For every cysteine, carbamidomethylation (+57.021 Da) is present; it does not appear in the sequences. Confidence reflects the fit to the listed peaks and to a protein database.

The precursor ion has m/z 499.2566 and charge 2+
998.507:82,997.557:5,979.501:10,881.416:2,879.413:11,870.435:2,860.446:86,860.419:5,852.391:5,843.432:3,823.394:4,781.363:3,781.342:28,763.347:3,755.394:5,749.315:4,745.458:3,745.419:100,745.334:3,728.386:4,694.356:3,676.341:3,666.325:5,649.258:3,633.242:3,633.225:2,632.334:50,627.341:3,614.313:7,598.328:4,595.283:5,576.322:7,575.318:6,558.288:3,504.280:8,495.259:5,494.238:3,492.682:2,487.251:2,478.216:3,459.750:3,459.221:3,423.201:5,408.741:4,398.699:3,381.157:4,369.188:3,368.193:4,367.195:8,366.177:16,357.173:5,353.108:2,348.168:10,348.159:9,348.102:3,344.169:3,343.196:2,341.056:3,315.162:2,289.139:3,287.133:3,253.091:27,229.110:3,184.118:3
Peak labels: 745.419 [y7]; 860.446 [y8]; 632.334 [y6]; 253.091 [b2]; 366.177 [b3]; 348.168 [b3-18]; 504.280 [y4]; 575.318 [y5]; 423.201 [b4]; 595.283 [b6]; 728.386 [y7-17]; 823.394 [b8]; 843.432 [y8-17]; 287.133 [y2-17]; 676.341 [b7-18]; 694.356 [b7]; 558.288 [y5-17]; 494.238 [b5]; 289.139 [b6-18^2]; 487.251 [y4-17]; 343.196 [internal IGAT]
ID: HDIGATVER
Assignment confidence: confident, 99%
Runners-up: none
Modifications: none
Chemical formula: C41H68N14O15
Monoisotopic mass: 996.4989 Da
Error: -0.2 ppm
Matched intensity: 56%
Protein: Orotidine 5'-phosphate decarboxylase (pyrF, B8GXJ5)
Position in protein: 65-73
Taxon: Caulobacter vibrioides
Neutral mass: 996.499 Da
Cleavage: one end was not made by the enzyme
Stretches of unproven order: none

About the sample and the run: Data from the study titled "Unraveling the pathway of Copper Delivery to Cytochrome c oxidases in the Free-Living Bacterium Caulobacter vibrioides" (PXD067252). Source organism: Caulobacter vibrioides NA1000. The enzyme used for digestion was trypsin. Acquisition instrument: timsTOF Pro.